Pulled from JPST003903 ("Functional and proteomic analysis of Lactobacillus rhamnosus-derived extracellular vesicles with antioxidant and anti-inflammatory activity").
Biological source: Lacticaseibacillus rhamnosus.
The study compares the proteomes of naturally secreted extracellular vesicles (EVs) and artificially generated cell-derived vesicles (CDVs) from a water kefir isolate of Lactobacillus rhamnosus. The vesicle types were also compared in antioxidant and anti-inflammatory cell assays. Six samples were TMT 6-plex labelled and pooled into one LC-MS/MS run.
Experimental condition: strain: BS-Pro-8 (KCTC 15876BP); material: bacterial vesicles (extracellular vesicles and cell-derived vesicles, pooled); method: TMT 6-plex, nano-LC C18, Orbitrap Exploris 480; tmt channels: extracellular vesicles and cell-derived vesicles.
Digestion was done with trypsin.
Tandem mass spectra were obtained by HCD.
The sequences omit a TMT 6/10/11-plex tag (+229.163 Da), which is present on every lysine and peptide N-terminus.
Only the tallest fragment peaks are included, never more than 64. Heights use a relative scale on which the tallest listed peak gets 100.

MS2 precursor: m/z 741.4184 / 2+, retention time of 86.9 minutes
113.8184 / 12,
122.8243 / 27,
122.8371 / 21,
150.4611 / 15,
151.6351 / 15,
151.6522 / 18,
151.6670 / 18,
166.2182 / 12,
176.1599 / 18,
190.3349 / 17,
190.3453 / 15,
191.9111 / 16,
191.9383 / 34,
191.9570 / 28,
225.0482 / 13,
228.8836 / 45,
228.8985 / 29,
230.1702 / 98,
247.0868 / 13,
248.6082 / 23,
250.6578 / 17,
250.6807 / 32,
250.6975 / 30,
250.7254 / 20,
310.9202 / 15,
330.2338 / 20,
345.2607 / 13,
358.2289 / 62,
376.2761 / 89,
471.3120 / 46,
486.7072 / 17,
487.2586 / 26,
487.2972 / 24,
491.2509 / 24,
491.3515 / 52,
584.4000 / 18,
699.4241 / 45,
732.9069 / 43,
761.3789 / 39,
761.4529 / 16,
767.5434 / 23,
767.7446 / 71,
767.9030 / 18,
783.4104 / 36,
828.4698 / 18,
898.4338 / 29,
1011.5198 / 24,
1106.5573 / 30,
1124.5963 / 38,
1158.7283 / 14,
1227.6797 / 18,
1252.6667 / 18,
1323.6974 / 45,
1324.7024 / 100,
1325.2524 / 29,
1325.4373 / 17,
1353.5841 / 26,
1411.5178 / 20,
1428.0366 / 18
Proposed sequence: QLIDEYDK, 99%
Modifications: only the fixed ones
Chemical formula: C61[13C]8H110N12[15N]2O21
Precursor error: +2.9 ppm
Order not fixed by the main ion series: Y6-D7
Peak annotations: whole tag at 230.1702 | y1 at 376.2761 | b1 at 358.2289 | b2 at 471.3120 | b4 at 699.4241 | parent-NH3++ at 732.9069 | y7 at 1124.5963 | y4 at 783.4104 | b7 at 1106.5573 | y5 at 898.4338 | y6 at 1011.5198 | a1 at 330.2338 | b3 at 584.4000 | b5 at 828.4698